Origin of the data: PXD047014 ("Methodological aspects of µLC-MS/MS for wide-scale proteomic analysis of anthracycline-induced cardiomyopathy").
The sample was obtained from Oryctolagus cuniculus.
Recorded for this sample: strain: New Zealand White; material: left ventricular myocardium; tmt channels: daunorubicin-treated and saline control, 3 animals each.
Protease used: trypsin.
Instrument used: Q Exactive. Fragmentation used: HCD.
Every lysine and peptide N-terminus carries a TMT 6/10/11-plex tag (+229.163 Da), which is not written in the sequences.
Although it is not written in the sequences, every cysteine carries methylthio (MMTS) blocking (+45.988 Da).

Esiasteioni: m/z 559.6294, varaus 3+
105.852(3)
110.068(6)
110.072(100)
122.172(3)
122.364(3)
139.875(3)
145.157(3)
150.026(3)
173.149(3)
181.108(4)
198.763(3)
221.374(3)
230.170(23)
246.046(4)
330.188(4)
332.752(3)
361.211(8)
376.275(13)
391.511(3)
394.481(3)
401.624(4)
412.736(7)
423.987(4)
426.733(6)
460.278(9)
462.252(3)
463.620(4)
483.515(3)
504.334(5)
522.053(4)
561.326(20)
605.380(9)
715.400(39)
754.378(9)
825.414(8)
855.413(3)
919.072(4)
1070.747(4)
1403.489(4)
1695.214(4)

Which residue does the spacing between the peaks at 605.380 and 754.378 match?
Gap of 148.998 observed, consistent with residue mass 148.997 for cysteine (C) with methylthio (MMTS) blocking.

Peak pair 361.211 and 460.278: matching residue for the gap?
The two peaks differ by 99.067; this matches valine (V), residue mass 99.068.

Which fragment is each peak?
m/z 110.072: Imm-H
m/z 230.170: cleaved tag
m/z 361.211: b1
m/z 376.275: y1
m/z 426.733: b6(2+)
m/z 460.278: b2
m/z 462.252: b7(2+)
m/z 504.334: y2
m/z 561.326: b3
m/z 605.380: y3
m/z 715.400: b5
m/z 754.378: y4
m/z 825.414: y5

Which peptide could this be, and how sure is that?
- MVTPGHACTQK: 0.99

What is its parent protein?
Fructose-bisphosphate aldolase A (ALDOA, P00883), residues 233 to 243.

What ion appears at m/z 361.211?
The peak at m/z 361.211 is b1: the first residue (M), charge 1+.